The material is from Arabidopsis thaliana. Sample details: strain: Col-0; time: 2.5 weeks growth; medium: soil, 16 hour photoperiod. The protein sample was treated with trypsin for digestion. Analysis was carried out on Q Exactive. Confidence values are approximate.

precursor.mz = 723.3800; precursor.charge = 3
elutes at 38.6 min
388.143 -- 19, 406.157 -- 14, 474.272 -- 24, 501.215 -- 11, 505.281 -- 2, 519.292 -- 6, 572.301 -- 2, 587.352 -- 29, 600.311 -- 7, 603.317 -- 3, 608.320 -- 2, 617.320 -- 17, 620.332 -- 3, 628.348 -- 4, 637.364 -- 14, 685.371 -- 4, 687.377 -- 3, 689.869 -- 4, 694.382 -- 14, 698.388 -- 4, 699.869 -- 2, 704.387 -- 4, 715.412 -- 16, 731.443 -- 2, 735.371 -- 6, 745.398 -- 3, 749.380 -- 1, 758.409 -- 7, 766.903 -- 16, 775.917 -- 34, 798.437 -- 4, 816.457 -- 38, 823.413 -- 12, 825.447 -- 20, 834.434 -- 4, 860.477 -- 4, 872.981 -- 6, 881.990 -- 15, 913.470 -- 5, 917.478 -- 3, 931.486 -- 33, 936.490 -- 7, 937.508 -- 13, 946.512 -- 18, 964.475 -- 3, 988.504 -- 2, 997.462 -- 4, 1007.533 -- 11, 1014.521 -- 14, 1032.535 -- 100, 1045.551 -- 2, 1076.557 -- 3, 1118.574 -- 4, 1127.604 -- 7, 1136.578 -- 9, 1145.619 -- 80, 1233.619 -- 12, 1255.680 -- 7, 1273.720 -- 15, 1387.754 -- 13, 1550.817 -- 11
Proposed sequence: EFELVYNKLTDTQLAEVR
Confidence: very high
PTMs: none
Chemical formula: C97H154N24O32
Theoretical neutral mass: 2167.1161 Da
Share of listed intensity explained: 76%
Cleavages seen: 13 of 17
From protein: ATP synthase subunit delta, chloroplastic (ATPD, Q9SSS9)
Taxon: Arabidopsis thaliana
Measured neutral mass: 2167.118 Da
Order taken from the database: E1-F2, A15-R18
Labelled peaks: b3 at 406.16, y4 at 474.27, int(VYNK) at 505.28, int(YNKL) at 519.29, y5 at 587.35, b5-H2O at 600.31, y11-H2O++ at 628.35, y11++ at 637.36, y12-H2O++ at 685.37, y12++ at 694.38, y6-NH3 at 698.39, y6 at 715.41, y13-H2O++ at 766.90, y13++ at 775.92, y7 at 816.46, y14++ at 825.45, y15-H2O++ at 872.98, y15++ at 881.99, y8-H2O at 913.47, y8 at 931.49, y16-H2O++ at 937.51, y16++ at 946.51, b17-H2O++ at 988.50, y9-H2O at 1014.52, y9 at 1032.54, y10-H2O at 1127.60, y10 at 1145.62, y11 at 1273.72, y12 at 1387.75, y13 at 1550.82